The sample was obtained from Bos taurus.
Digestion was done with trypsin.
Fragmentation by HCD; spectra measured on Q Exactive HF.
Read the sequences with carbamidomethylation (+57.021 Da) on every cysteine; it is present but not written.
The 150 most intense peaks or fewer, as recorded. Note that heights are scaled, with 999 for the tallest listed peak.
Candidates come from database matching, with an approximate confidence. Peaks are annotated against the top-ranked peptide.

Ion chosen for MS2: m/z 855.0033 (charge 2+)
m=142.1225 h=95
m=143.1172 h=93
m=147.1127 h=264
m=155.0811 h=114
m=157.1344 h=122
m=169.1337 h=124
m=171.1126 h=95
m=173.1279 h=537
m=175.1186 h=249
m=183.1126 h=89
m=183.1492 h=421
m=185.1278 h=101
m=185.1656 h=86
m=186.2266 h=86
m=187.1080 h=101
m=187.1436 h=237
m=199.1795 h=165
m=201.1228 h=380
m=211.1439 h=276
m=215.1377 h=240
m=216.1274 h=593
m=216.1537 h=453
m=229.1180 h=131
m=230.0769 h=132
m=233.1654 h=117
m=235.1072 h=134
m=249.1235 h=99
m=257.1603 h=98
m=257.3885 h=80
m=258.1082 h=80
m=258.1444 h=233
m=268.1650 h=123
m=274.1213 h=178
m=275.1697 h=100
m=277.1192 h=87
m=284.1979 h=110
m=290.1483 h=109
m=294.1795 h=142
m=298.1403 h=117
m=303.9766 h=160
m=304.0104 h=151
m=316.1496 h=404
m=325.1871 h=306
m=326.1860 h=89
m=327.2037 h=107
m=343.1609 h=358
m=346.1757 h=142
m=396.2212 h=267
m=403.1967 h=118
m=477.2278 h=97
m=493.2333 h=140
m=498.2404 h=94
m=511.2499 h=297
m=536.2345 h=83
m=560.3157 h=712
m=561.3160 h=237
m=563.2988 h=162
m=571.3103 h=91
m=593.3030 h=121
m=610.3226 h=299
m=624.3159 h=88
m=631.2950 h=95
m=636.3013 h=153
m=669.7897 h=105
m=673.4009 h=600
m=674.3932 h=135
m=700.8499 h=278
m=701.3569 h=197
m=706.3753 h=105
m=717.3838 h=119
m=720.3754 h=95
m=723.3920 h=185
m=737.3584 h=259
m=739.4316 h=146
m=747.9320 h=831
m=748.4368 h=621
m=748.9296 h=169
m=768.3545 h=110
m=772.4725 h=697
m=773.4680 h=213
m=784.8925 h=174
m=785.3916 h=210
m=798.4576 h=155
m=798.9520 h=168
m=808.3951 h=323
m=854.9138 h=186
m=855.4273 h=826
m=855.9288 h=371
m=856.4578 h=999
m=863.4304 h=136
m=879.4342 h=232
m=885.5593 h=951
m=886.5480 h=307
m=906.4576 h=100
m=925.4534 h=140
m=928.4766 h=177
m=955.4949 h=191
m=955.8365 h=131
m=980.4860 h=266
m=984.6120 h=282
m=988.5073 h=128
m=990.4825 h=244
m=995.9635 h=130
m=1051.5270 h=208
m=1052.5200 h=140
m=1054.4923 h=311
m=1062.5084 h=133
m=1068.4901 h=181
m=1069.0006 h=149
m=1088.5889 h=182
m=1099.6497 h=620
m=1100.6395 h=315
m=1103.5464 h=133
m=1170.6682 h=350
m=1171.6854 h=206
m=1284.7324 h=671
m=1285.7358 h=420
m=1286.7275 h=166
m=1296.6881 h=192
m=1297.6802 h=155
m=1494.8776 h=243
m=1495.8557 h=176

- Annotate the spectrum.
  175.1186 y1 +R, 560.3157 y5, 673.4009 y6 +L, 772.4725 y7 +V, 885.5593 y8 +I, 984.6120 y9 +V, 1099.6497 y10 +D, 1170.6682 y11 +A, 1284.7324 y12 +N, 1494.8776 y14 +PL, 747.9320 y14++, 798.4576 y15++ +T, 215.1377 b2 +IT, 739.4316 y14-NH3++, 294.1795 b3-H2O, 187.1436 a2, 284.1979 a3, 325.1871 internal-PLN, 511.2499 internal-PLNAD, 610.3226 internal-PLNADV, 561.3160 y5 iso1, 748.4368 y14++ iso1, 798.9520 y15++ iso1, 1285.7358 y12 iso1

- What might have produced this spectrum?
  ITPLNADVIVLGLQSR - 99%

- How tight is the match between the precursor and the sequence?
  Error +2.2 ppm vs. calculated m/z 855.0014.